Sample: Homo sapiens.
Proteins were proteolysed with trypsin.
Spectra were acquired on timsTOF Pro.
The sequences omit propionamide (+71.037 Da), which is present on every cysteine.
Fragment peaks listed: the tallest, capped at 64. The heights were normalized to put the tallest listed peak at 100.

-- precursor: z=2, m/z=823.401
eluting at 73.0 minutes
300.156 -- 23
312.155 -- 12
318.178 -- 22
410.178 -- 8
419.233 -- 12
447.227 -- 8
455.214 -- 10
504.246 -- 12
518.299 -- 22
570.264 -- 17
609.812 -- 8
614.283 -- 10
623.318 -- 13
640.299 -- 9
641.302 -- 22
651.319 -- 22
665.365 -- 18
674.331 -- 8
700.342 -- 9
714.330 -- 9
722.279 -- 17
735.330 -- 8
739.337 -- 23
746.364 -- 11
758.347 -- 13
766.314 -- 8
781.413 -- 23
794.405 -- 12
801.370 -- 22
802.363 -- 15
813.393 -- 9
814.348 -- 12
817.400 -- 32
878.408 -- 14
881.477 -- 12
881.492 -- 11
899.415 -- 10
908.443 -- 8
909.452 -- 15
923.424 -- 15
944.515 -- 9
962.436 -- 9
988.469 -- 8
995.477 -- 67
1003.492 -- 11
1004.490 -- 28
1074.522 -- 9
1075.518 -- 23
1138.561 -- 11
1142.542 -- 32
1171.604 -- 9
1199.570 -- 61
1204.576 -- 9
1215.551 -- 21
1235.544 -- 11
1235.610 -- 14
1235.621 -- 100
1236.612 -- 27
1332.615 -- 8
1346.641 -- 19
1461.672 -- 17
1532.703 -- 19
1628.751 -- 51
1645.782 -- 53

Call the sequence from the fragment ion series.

Taking the precursor at m/z 823.401 with its charge of 2+, we get a neutral mass of 1644.787 Da.

Take water plus a proton (19.018) as the start and read the y series from the C-terminus:
y? 318.178: +299.160 = a gap consistent with L/I + W
y? 518.299: +200.121 = a gap consistent with L/I + S, or T + V
y? 665.365: +147.066 = F
y? 794.405: +129.040 = E
y? 908.443: +114.038 = N
y? 995.477: +87.034 = S
y? 1142.542: +147.065 = F
y? 1199.570: +57.028 = G
y? 1346.641: +147.071 = F
y? 1461.672: +115.031 = D
y? 1532.703: +71.031 = A
Final y -> MH+: 113.09 = L/I

Stepping through the b ions from the N-terminus, beginning from a proton (1.007):
b? 300.156: +299.149 = a gap consistent with L/I + W
b? 447.227: +147.071 = F
b? 504.246: +57.019 = G
b? 651.319: +147.073 = F

Putting the steps together: LADFGFSNEF<200.121><299.160>. This is not a full sequence. L stands for leucine or isoleucine, which have the same mass.

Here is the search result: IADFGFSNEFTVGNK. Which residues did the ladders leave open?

- TV: calculated 200.116, observed 200.121
- GNK: calculated 299.159, observed 299.160
Calculated mass 1644.778 Da; observed 1644.787 Da.

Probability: 99%
Identified fragments: 995.48 (y_9) | 1199.57 (y_11) | 1645.78 (precursor) | 1142.54 (y_10) | 300.16 (b_3) | 318.18 (y_3) | 518.30 (y_5) | 651.32 (b_6) | 1346.64 (y_12) | 1532.70 (y_14) | 665.37 (y_6) | 1461.67 (y_13) | 758.35 (y_14-17(2+)) | 623.32 (a_6) | 794.41 (y_7) | 504.25 (b_5) | 419.23 (a_4) | 908.44 (y_8) | 447.23 (b_4)